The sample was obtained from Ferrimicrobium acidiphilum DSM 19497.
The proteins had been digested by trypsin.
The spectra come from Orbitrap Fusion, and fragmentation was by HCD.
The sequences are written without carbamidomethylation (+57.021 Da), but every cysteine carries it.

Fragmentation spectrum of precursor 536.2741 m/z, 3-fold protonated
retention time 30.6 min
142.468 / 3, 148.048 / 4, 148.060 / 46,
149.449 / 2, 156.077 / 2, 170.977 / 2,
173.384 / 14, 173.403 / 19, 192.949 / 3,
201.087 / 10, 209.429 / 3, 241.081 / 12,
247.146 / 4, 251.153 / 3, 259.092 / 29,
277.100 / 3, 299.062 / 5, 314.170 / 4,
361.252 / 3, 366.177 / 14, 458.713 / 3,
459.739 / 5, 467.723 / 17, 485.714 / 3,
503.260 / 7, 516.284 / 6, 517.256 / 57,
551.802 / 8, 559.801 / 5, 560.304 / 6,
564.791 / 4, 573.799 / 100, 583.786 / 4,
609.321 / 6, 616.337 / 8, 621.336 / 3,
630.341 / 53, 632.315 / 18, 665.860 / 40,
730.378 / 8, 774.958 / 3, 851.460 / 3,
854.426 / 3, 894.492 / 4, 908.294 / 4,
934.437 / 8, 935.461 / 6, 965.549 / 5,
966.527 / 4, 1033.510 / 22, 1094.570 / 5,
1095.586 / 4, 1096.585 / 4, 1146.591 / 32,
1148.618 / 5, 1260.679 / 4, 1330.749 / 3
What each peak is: 148.060 (y1 +E), 277.100 (y2 +E), 366.177 (b3 +LDH), 934.437 (b8), 467.723 (b8²⁺), 1033.510 (b9 +V), 517.256 (b9²⁺), 1146.591 (b10 +L), 573.799 (b10²⁺), 630.341 (b11²⁺ +L), 665.860 (b12²⁺ +A), 730.378 (b13²⁺ +E), 259.092 (y2-H2O), 458.713 (b8-H2O²⁺), 564.791 (b10-H2O²⁺), 621.336 (b11-H2O²⁺), 201.087 (int EA), 314.170 (int LAE)
Best match: LDHPDREAVLLAEE
Reliability: high
Calculated mass: 1605.7999 Da | Bonds covered: 7 of 13 | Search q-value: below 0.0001 | Species: Ferrimicrobium acidiphilum | Neutral mass: 1605.800 Da